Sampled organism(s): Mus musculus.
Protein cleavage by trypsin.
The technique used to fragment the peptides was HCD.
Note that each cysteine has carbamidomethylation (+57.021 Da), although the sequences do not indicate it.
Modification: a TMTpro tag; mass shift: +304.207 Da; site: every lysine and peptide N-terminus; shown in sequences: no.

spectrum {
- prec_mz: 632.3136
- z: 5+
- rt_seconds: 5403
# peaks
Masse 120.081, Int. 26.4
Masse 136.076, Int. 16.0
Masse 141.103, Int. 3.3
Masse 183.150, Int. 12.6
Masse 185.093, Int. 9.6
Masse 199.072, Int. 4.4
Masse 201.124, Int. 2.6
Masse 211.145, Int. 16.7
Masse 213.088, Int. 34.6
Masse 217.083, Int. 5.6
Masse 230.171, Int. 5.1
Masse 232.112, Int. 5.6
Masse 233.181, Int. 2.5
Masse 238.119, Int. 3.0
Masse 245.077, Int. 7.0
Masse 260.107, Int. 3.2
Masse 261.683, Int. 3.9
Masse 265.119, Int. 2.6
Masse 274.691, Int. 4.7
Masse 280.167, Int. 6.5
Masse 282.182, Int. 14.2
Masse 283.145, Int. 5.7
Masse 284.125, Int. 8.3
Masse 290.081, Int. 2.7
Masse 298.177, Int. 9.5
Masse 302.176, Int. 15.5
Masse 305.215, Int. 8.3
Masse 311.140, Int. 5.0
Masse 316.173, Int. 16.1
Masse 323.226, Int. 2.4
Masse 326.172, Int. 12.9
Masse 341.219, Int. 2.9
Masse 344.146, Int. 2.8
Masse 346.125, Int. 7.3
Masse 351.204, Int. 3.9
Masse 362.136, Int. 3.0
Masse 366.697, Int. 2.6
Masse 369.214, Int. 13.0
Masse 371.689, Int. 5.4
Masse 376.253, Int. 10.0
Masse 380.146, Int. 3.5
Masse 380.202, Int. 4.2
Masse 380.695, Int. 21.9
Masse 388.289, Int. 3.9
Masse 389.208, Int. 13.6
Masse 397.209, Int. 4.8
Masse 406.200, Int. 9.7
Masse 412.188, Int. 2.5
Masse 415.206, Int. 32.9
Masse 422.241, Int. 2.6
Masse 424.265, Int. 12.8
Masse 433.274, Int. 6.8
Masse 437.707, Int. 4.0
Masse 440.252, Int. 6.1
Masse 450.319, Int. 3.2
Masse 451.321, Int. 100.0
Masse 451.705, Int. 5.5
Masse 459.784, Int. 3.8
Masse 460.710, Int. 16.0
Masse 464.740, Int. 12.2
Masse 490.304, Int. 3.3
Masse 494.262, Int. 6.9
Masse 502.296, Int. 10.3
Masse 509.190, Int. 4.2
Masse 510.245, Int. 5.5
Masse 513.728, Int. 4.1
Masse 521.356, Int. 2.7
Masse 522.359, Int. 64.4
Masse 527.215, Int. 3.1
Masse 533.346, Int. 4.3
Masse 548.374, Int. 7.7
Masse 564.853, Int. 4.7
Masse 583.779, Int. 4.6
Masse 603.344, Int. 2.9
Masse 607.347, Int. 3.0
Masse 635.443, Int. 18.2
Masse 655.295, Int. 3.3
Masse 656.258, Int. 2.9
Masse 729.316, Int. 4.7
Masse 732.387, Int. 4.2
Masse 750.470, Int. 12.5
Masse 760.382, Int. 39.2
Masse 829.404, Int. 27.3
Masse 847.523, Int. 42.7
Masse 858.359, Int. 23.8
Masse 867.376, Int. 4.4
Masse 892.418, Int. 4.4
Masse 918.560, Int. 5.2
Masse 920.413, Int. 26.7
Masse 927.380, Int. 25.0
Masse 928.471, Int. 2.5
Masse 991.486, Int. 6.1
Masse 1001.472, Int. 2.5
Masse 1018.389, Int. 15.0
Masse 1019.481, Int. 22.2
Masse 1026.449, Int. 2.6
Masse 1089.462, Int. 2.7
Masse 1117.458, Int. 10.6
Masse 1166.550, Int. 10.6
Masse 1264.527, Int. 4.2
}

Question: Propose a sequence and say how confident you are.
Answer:
1. AGS(ph)EECVFYTDEVASPLAPDLAK (confidence 0.99)

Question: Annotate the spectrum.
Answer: 120.081 -> imm. F; 136.076 -> imm. Y; 183.150 -> internal PL-CO; 185.093 -> internal SP; 199.072 -> internal TD-H2O; 211.145 -> internal PL; 213.088 -> internal PD; 217.083 -> internal TD; 232.112 -> internal CV-CO; 245.077 -> internal DE; 260.107 -> internal CV; 261.683 -> y2(2+); 265.119 -> internal YT; 280.167 -> internal SPL-H2O; 282.182 -> internal PLA; 283.145 -> internal FY-CO; 284.125 -> internal APD; 290.081 -> internal EC; 298.177 -> internal SPL; 305.215 -> whole tag; 311.140 -> internal FY; 326.172 -> internal PDL; 344.146 -> internal DEV; 346.125 -> internal TDE; 362.136 -> internal YTD-H2O; 369.214 -> internal ASPL; 376.253 -> b1; 380.146 -> internal YTD; 397.209 -> internal LAPD; 412.188 -> internal FYT; 424.265 -> y5(2+); 433.274 -> b2; 451.321 -> y1; 459.784 -> y6(2+); 494.262 -> internal PLAPD; 502.296 -> b3-H3PO4; 509.190 -> internal YTDE; 522.359 -> y2; 527.215 -> internal FYTD; 564.853 -> y8(2+); 607.347 -> internal PLAPDL; 635.443 -> y3; 729.316 -> b4; 750.470 -> y4; 760.382 -> b5-H3PO4; 847.523 -> y5; 858.359 -> b5; 918.560 -> y6; 920.413 -> b6-H3PO4; 1018.389 -> b6; 1019.481 -> b7-H3PO4; 1089.462 -> a7; 1117.458 -> b7; 1166.550 -> b8-H3PO4; 1264.527 -> b8

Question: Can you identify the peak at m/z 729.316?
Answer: It is b4 at m/z 729.316: the first 4 residues (AGSE), charge 1+.

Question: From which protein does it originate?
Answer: Protein MTSS 2 (Mtss2, Q6P9S0), residues 573 to 595.

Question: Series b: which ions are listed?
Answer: b1, b2, b4, b5, b6, b7 and b8.